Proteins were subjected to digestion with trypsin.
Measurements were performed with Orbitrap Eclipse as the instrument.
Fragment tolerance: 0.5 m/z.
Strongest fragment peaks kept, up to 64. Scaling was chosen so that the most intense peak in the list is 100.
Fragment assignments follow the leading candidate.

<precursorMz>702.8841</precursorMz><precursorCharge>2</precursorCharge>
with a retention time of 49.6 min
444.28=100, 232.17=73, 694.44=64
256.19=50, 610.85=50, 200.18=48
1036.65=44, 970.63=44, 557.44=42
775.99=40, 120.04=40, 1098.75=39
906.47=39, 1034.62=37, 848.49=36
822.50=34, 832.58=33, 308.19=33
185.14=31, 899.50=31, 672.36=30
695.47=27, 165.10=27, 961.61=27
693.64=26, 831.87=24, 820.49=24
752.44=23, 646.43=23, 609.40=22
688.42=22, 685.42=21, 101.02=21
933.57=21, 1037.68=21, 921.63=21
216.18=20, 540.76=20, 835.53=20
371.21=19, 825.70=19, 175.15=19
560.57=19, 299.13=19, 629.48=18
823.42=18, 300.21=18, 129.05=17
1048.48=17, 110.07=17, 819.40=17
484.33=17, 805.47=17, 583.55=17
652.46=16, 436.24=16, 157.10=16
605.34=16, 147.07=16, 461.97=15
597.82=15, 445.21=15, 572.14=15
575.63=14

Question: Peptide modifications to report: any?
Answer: Modifications to report: none.

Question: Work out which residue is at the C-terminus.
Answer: R = arginine.

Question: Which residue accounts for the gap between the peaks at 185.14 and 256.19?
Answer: Here the gap is 71.05, a match for alanine (A) with its residue mass of 71.04.

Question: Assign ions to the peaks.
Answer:
175.15: y1
232.17: y2
444.28: y4
557.44: y5
694.44: y6
822.50: y7
921.63: y8
1036.65: y9
575.63: y10^2
610.85: y11^2
646.43: y12^2
185.14: b2
256.19: b3
484.33: b5
583.55: b6
848.49: b8
961.61: b9
805.47: y7-17
820.49: a8
933.57: a9
157.10: a2 or y1-18
110.07: H immonium
445.21: y4 iso1
695.47: y6 iso1
823.42: y7 iso1
1037.68: y9 iso1

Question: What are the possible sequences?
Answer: LAALDVQHIPDGR, probability 0.99

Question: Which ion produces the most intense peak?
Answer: m/z 444.28 is identified as y4, representing the last 4 residues (PDGR), charge 1+.

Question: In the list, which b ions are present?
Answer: b2, b3, b5, b6, b8 and b9.